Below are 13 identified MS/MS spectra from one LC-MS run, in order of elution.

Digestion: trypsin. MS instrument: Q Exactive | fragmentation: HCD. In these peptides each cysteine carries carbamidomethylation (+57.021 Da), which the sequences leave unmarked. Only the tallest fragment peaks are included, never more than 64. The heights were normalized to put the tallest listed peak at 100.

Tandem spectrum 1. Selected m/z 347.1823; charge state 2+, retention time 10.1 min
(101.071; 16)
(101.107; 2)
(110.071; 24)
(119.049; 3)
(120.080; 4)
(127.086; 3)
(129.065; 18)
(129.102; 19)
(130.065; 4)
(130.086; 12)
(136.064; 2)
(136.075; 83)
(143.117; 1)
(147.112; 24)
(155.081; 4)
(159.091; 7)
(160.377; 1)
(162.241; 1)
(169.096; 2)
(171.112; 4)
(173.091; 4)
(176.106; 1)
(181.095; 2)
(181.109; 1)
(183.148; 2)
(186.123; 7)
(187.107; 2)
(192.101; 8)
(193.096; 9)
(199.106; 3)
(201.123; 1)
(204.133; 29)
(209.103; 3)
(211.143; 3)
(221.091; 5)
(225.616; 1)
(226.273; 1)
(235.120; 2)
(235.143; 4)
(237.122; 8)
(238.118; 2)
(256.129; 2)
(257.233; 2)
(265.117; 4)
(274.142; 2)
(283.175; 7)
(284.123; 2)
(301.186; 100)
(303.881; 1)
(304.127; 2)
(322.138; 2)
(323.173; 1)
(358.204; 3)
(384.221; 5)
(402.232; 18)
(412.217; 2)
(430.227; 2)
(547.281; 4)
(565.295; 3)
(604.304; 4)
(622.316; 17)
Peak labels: 147.112: y1+; 204.133: y2+; 301.186: y3+; 402.232: y4+; 565.295: y5+; 622.316: y6+; 129.065: b2+; 129.102: y1-H2O+; 130.086: y1-NH3+; 186.123: y2-H2O+; 187.107: y2-NH3+; 283.175: y3-H2O+; 384.221: y4-H2O+; 547.281: y5-H2O+; 274.142: y5-H2O++; 604.304: y6-H2O+; 101.071: a2+; 127.086: internal PG-CO; 155.081: internal PG; 171.112: internal TP-CO; 181.095: internal TP-H2O; 193.096: internal GY-CO; 199.106: internal TP; 221.091: internal GY; 237.122: internal YT-CO; 238.118: internal TPG-H2O; 256.129: internal TPG; 265.117: internal YT; 304.127: internal GYT-H2O; 322.138: internal GYT; 101.107: Imm-K; 136.075: Imm-Y
Proposed sequence: AGYTPGK (confidence 98%)
Matched intensity: 82%
Backbone bonds with an ion: 6 of 6

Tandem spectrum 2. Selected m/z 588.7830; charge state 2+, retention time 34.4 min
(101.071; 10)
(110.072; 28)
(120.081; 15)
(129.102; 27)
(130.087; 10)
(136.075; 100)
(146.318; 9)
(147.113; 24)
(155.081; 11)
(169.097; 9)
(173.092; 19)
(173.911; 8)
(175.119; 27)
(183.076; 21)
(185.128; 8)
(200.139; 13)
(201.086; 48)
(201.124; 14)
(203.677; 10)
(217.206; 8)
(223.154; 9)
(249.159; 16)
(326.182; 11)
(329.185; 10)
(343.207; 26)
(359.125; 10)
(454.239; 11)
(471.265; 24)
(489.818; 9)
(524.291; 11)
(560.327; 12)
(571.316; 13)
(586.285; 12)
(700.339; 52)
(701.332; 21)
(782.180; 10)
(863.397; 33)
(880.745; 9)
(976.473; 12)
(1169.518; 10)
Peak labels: 175.119: y1+; 343.207: y3+; 471.265: y4+; 586.285: y5+; 700.339: y6+; 863.397: y7+; 976.473: y8+; 201.086: b2+; 326.182: y3-NH3+; 454.239: y4-NH3+; 183.076: b2-H2O+; 173.092: a2+; 169.097: internal PA; 185.128: internal AL; 101.071: Imm-Q; 136.075: Imm-Y
Proposed sequence: EALYNDQPAR (confidence 99%)
Matched intensity: 57%
Backbone bonds with an ion: 7 of 9

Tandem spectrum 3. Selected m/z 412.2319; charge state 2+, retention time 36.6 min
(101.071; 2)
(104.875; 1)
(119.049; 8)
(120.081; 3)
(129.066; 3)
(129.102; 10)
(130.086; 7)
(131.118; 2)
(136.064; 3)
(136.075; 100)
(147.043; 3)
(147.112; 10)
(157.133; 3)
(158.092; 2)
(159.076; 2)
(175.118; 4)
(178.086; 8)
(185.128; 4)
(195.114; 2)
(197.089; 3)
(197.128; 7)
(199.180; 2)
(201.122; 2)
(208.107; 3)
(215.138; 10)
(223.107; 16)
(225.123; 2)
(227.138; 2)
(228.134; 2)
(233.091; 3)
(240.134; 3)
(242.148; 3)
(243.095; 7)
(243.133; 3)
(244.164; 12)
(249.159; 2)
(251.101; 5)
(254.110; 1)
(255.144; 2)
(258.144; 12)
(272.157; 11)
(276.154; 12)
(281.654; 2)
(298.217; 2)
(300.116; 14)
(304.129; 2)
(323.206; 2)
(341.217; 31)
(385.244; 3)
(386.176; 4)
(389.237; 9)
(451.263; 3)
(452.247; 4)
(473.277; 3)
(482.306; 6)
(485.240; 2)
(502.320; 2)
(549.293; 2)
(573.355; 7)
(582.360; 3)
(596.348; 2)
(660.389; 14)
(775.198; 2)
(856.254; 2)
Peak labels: 147.112: y1+; 276.154: y2+; 389.237: y3+; 502.320: y4+; 573.355: y5+; 660.389: y6+; 251.101: b2+; 129.102: y1-H2O+; 130.086: y1-NH3+; 258.144: y2-H2O+; 233.091: b2-H2O+; 304.129: b3-H2O+; 223.107: a2+; 157.133: internal AL-CO; 159.076: internal SA; 185.128: internal AL; 215.138: internal IE-CO; 225.123: internal IE-H2O; 243.133: internal IE; 272.157: internal SAL; 385.244: internal SALI; 136.075: Imm-Y
Proposed sequence: YSALIEK (confidence 95%)
Matched intensity: 59%
Backbone bonds with an ion: 6 of 6

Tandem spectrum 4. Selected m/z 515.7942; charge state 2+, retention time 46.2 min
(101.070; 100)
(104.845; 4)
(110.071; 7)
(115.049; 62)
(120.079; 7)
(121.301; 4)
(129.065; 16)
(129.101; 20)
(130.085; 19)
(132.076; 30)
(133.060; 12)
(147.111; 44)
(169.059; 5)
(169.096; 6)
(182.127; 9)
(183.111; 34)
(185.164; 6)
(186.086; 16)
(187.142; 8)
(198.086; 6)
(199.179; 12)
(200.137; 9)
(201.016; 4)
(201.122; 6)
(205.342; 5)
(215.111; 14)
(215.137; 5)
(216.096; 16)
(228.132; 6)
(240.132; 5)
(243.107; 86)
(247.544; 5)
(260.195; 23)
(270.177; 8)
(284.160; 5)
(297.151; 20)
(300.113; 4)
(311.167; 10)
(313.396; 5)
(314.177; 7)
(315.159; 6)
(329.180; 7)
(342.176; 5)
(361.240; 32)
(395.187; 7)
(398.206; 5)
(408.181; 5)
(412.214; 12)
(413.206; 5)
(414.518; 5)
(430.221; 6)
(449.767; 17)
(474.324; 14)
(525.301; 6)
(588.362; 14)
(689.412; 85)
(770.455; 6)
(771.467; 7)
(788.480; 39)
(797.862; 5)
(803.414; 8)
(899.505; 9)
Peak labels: 147.111: y1+; 260.195: y2+; 361.240: y3+; 474.324: y4+; 588.362: y5+; 689.412: y6+; 788.480: y7+; 115.049: b2+; 243.107: b3+; 342.176: b4+; 129.101: y1-H2O+; 130.085: y1-NH3+; 899.505: y8-NH3+; 449.767: y8-H2O++; 215.111: a3+; 314.177: a4+; 183.111: internal VT-H2O; 186.086: internal GQ; 187.142: internal LT-CO; 198.086: internal TN-H2O; 200.137: internal QV-CO; 201.122: internal VT; 215.137: internal LT; 216.096: internal TN; 228.132: internal QV; 311.167: internal QVT-H2O; 329.180: internal QVT; 101.070: Imm-Q
Proposed sequence: GGQVTNLTLK (confidence 99%)
Matched intensity: 73%
Backbone bonds with an ion: 8 of 9

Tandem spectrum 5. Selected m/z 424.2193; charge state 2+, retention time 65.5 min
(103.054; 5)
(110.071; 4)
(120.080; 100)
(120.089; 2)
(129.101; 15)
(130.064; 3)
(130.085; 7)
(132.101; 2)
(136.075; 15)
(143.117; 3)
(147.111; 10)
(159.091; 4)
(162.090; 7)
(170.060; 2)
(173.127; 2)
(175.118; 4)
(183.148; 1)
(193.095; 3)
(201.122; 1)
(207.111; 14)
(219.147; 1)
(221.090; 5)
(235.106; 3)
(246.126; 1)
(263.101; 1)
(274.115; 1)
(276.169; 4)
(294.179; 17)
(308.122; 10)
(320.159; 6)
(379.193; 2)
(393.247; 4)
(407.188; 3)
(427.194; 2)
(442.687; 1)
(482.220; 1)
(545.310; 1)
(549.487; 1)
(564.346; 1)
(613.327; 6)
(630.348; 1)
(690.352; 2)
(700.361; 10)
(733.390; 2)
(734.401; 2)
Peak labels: 147.111: y1+; 294.179: y2+; 393.247: y3+; 613.327: y5+; 700.361: y6+; 235.106: b2+; 129.101: y1-H2O+; 130.085: y1-NH3+; 276.169: y2-H2O+; 274.115: b3-H2O+; 207.111: a2+; 193.095: internal GY-CO; 221.090: internal GY; 308.122: internal SGY; 320.159: internal GYV; 407.188: internal SGYV; 120.080: Imm-F; 136.075: Imm-Y
Proposed sequence: FSGYVFK (confidence 85%)
Matched intensity: 80%
Backbone bonds with an ion: 5 of 6

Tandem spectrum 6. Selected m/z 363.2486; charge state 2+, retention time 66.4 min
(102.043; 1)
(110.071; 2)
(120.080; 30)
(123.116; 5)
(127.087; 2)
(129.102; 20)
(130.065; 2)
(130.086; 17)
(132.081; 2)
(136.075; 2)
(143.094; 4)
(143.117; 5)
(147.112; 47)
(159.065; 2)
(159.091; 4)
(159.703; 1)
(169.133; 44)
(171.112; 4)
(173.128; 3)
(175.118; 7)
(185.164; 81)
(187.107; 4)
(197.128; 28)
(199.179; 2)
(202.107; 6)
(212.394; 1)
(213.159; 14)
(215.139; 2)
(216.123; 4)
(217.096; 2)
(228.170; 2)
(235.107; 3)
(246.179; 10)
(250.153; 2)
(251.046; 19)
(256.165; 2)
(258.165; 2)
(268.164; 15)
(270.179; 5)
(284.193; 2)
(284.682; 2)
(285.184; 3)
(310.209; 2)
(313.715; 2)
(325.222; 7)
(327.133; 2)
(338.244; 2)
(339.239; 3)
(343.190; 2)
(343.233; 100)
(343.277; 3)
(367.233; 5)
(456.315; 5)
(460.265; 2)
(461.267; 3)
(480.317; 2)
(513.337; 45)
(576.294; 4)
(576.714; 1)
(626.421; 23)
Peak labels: 147.112: y1+; 246.179: y2+; 343.233: y3+; 456.315: y4+; 513.337: y5+; 626.421: y6+; 313.715: y6++; 213.159: b2+; 270.179: b3+; 480.317: b5+; 129.102: y1-H2O+; 130.086: y1-NH3+; 228.170: y2-H2O+; 325.222: y3-H2O+; 185.164: a2+; 143.117: internal LG-CO; 169.133: internal PV-CO; 171.112: internal LG; 197.128: internal PV; 268.164: internal GLP; 310.209: internal LPV; 367.233: internal GLPV
Proposed sequence: VLGLPVK (confidence 99%)
Matched intensity: 77%
Backbone bonds with an ion: 6 of 6

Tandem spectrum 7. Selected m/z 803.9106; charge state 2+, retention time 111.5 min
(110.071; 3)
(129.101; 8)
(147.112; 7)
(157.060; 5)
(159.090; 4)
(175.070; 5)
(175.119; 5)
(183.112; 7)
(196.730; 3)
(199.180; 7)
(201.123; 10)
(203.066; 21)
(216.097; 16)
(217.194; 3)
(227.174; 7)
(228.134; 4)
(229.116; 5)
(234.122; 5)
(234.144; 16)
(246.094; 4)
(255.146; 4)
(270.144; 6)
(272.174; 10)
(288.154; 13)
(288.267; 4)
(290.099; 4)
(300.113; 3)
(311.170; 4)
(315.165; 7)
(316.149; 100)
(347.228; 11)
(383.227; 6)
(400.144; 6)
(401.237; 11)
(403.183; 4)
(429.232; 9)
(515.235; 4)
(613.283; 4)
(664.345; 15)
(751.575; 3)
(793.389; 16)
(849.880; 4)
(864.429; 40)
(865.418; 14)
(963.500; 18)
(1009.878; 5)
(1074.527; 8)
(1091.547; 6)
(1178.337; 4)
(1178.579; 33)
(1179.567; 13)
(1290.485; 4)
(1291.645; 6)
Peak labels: 147.112: y1+; 234.144: y2+; 347.228: y3+; 664.345: y6+; 793.389: y7+; 864.429: y8+; 963.500: y9+; 1091.547: y10+; 1178.579: y11+; 203.066: b2+; 316.149: b3+; 429.232: b4+; 129.101: y1-H2O+; 1074.527: y10-NH3+; 175.070: a2+; 288.154: a3+; 401.237: a4+; 183.112: internal IS-H2O; 199.180: internal LI-CO; 201.123: internal IS; 216.097: internal SQ; 227.174: internal LI; 228.134: internal QV; 229.116: internal DL; 315.165: internal SQV
Proposed sequence: SDLISQVAESTELSK (confidence 99%)
Matched intensity: 73%
Backbone bonds with an ion: 11 of 14

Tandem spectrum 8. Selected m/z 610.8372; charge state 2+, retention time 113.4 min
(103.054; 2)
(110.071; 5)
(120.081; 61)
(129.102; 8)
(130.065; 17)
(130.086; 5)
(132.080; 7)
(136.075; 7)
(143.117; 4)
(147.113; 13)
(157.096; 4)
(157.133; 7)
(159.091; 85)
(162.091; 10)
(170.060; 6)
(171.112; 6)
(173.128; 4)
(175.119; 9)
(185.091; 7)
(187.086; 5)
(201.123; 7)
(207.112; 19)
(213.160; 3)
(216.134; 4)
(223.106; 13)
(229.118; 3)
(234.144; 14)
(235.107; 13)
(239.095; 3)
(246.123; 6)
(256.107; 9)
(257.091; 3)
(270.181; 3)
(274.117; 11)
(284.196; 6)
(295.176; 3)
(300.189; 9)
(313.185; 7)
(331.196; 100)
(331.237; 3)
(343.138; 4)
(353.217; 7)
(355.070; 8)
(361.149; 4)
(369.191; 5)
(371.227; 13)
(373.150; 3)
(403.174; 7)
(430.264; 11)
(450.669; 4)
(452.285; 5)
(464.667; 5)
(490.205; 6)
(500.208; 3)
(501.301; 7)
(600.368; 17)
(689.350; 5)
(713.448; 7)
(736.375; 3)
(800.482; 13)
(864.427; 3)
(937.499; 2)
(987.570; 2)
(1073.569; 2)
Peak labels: 147.113: y1+; 234.144: y2+; 331.196: y3+; 430.264: y4+; 501.301: y5+; 600.368: y6+; 713.448: y7+; 800.482: y8+; 235.107: b2+; 129.102: y1-H2O+; 130.086: y1-NH3+; 216.134: y2-H2O+; 313.185: y3-H2O+; 403.174: b3-H2O+; 490.205: b4-H2O+; 207.112: a2+; 143.117: internal VA-CO; 157.096: internal PS-CO; 171.112: internal VA; 173.128: internal SI-CO; 185.091: internal PS; 201.123: internal SI; 213.160: internal IV; 246.123: internal SW-CO; 256.107: internal SW-H2O; 270.181: internal VAV; 274.117: internal SW; 284.196: internal IVA; 300.189: internal SIV; 343.138: internal SWS-H2O; 361.149: internal SWS; 371.227: internal SIVA; 120.081: Imm-F; 159.091: Imm-W
Proposed sequence: FSWSIVAVPSK (confidence 99%)
Matched intensity: 76%
Backbone bonds with an ion: 9 of 10

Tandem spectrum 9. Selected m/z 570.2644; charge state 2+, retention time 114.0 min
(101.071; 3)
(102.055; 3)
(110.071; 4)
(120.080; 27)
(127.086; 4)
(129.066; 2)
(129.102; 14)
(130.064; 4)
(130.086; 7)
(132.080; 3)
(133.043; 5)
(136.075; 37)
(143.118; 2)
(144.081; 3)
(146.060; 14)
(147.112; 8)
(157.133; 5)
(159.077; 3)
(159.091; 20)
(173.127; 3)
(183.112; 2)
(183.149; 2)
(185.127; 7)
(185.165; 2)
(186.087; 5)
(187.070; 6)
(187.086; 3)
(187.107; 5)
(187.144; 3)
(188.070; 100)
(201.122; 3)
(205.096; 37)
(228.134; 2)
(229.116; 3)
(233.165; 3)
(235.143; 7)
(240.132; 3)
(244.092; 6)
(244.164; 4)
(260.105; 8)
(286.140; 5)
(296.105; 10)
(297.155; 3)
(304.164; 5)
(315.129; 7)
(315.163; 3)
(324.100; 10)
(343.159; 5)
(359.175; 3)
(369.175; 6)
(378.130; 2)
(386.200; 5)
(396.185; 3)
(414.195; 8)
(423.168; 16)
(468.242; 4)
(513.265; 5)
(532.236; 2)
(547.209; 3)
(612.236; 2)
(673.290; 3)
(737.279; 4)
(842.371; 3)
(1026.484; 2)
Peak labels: 205.096: y1+; 304.164: y2+; 129.066: b2+; 186.087: b3+; 315.129: b4+; 414.195: b5+; 513.265: b6+; 673.290: b7+; 187.086: y1-H2O+; 396.185: b5-H2O+; 101.071: a2+; 386.200: a5+; 244.092: internal GGE; 286.140: internal GEV; 343.159: internal GGEV; 359.175: internal VVC; 423.168: internal VCY; 102.055: Imm-E; 133.043: Imm-C(cam); 136.075: Imm-Y; 159.091: Imm-W
Proposed sequence: AGGEVVCYVW (confidence 95%)
Matched intensity: 37%
Backbone bonds with an ion: 8 of 9

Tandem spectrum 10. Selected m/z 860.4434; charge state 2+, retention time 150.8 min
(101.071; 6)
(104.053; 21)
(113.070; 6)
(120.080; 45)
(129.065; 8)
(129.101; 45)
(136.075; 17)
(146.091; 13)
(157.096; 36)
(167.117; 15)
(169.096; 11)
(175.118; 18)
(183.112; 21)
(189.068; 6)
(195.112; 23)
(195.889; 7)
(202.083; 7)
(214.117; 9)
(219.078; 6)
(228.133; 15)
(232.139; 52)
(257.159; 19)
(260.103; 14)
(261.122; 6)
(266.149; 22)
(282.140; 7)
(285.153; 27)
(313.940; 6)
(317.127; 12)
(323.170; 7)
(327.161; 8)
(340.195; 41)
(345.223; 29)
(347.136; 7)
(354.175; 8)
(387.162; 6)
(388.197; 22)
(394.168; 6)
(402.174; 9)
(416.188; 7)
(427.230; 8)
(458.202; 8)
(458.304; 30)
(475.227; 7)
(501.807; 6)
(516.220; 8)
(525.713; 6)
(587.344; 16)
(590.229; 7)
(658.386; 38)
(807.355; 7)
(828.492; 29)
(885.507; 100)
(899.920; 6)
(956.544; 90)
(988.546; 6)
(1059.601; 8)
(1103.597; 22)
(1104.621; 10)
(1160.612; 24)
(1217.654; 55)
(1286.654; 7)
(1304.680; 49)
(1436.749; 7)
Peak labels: 175.118: y1+; 232.139: y2+; 345.223: y3+; 458.304: y4+; 587.344: y5+; 658.386: y6+; 828.492: y8+; 885.507: y9+; 956.544: y10+; 1103.597: y11+; 1217.654: y13+; 1304.680: y14+; 157.096: b2+; 228.133: b3+; 285.153: b4+; 416.188: b5+; 1286.654: y14-H2O+; 129.101: a2+; 257.159: a4+; 388.197: a5+; 101.071: internal AG-CO; 129.065: internal AG; 189.068: internal GM; 202.083: internal SGG; 219.078: internal MS; 260.103: internal AGM; 347.136: internal AGMS; 104.053: Imm-M; 120.080: Imm-F
Proposed sequence: GVAGMSGGFAGGIAELLGR (confidence 99%)
Matched intensity: 69%
Backbone bonds with an ion: 15 of 18

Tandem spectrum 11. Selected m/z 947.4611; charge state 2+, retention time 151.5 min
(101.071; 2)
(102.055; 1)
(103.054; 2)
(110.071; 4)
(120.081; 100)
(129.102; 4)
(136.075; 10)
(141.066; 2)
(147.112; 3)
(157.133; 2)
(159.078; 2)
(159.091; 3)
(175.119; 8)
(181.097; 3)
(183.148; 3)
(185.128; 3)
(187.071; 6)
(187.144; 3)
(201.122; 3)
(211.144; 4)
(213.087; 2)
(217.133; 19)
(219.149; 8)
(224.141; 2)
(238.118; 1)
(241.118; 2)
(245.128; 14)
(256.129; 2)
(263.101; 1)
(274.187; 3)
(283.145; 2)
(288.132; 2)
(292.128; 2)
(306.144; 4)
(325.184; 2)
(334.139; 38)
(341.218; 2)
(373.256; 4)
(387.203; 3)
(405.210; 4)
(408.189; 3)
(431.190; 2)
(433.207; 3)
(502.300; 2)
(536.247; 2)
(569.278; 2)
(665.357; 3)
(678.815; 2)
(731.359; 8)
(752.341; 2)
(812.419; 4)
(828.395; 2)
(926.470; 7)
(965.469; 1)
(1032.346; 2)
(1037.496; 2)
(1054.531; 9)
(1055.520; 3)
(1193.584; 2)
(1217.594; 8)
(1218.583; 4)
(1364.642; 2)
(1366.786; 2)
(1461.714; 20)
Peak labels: 175.119: y1+; 274.187: y2+; 373.256: y3+; 502.300: y4+; 665.357: y5+; 812.419: y6+; 926.470: y7+; 1054.531: y8+; 1217.594: y9+; 1461.714: y11+; 731.359: y11++; 187.071: b2+; 334.139: b3+; 433.207: b4+; 1037.496: y8-NH3+; 159.078: a2+; 306.144: a3+; 405.210: a4+; 217.133: internal PF-CO; 245.128: internal PF; 263.101: internal DF; 292.128: internal YQ; 408.189: internal PFY; 536.247: internal PFYQ; 101.071: Imm-Q; 102.055: Imm-E; 120.081: Imm-F; 136.075: Imm-Y
Proposed sequence: ADFVPFYQNFYEVVR (confidence 99%)
Matched intensity: 77%
Backbone bonds with an ion: 12 of 14

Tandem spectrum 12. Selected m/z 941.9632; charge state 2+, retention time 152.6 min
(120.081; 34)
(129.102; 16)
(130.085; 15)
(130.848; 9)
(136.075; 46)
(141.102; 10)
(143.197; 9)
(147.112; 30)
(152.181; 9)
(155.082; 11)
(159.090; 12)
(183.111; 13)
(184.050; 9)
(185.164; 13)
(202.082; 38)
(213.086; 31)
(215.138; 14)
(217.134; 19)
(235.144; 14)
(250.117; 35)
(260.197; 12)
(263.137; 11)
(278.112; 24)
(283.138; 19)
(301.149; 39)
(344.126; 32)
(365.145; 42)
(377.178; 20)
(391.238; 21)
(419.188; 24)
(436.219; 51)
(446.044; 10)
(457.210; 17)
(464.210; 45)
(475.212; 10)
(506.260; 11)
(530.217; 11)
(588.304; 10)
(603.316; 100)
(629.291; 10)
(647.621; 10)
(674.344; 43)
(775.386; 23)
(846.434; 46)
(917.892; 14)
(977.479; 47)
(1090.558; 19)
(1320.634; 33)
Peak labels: 147.112: y1+; 260.197: y2+; 391.238: y3+; 506.260: y4+; 603.316: y5+; 674.344: y6+; 775.386: y7+; 846.434: y8+; 977.479: y9+; 1090.558: y10+; 1320.634: y12+; 301.149: b3+; 464.210: b4+; 129.102: y1-H2O+; 130.085: y1-NH3+; 283.138: b3-H2O+; 436.219: a4+; 202.082: internal SN; 213.086: internal PD; 235.144: internal YV-CO; 250.117: internal NY-CO; 263.137: internal YV; 278.112: internal NY; 344.126: internal PDM; 365.145: internal SNY; 377.178: internal NYV; 457.210: internal PDML; 136.075: Imm-Y
Proposed sequence: VSNYVTELMATAPDMLK (confidence 99%)
Matched intensity: 77%
Backbone bonds with an ion: 13 of 16

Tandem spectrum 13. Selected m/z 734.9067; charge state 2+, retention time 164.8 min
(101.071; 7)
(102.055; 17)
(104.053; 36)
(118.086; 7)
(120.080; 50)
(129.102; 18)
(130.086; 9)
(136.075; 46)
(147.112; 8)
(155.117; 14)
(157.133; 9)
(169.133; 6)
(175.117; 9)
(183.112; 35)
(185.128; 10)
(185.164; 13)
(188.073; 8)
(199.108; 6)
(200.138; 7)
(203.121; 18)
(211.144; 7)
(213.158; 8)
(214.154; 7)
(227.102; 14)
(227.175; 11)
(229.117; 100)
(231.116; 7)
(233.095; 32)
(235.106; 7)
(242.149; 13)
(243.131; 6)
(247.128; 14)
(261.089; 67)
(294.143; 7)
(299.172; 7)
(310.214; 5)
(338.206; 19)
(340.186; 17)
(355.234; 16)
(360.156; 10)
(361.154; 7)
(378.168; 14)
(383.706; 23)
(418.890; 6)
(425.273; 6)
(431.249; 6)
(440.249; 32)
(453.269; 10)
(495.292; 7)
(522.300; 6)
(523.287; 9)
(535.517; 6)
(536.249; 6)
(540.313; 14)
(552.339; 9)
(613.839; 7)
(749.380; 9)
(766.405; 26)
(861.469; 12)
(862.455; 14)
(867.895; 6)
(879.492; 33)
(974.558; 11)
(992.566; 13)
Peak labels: 118.086: y1+; 247.128: y2+; 378.168: y3+; 242.149: b2+; 355.234: b3+; 540.313: b5+; 766.405: b7+; 879.492: b8+; 992.566: b9+; 229.117: y2-H2O+; 360.156: y3-H2O+; 338.206: b3-NH3+; 522.300: b5-H2O+; 523.287: b5-NH3+; 749.380: b7-NH3+; 974.558: b9-H2O+; 101.071: a1+; 214.154: a2+; 299.172: internal LAN; 340.186: internal PEL; 453.269: internal PELL; 552.339: internal PELLV; 102.055: Imm-E; 104.053: Imm-M
Proposed sequence: QLLANPELLVMEV (confidence 99%)
Matched intensity: 42%
Backbone bonds with an ion: 9 of 12